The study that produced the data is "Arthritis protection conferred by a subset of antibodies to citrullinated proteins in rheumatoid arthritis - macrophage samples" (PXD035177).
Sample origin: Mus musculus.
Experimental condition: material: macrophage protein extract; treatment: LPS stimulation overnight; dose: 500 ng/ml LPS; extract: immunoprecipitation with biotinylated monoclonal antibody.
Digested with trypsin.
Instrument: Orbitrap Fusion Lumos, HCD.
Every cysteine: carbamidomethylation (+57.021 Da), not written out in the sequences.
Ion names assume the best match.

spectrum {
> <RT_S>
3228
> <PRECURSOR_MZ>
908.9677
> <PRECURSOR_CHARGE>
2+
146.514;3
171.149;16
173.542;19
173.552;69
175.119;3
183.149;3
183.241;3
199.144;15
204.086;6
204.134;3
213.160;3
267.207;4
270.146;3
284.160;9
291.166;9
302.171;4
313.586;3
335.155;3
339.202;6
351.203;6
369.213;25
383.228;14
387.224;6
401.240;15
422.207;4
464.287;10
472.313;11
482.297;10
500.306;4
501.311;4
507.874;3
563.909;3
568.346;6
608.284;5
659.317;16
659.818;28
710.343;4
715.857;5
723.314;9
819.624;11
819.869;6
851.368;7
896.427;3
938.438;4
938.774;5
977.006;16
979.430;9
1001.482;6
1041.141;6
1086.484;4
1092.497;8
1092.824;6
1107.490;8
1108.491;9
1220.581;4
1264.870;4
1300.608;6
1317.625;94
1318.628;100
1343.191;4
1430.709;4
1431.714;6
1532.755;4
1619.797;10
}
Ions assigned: y2 (204.13), y3 (291.17), y4 (422.21), y5 (608.28), y6 (723.31), y7 (851.37), y8 (979.43), y9 (1107.49), y10 (1220.58), y11 (1317.63), y11^2 (659.32), y12 (1430.71), y12^2 (715.86), b2 (199.14), b4 (387.22), b5 (500.31), y11-NH3 (1300.61), b4-H2O (369.21), b5-H2O (482.30), a2 (171.15), a5 (472.31), int STL-H2O (284.16), int STL (302.17), int PIQ (339.20), int VSTL (401.24), int PIQQQD (710.34), y9 13C (1108.49), y11 13C (1318.63), y12 13C (1431.71)
Sequences that fit:
  VVSTLPIQQQDWMSGK, 0.75
Measured neutral mass: 1815.921 Da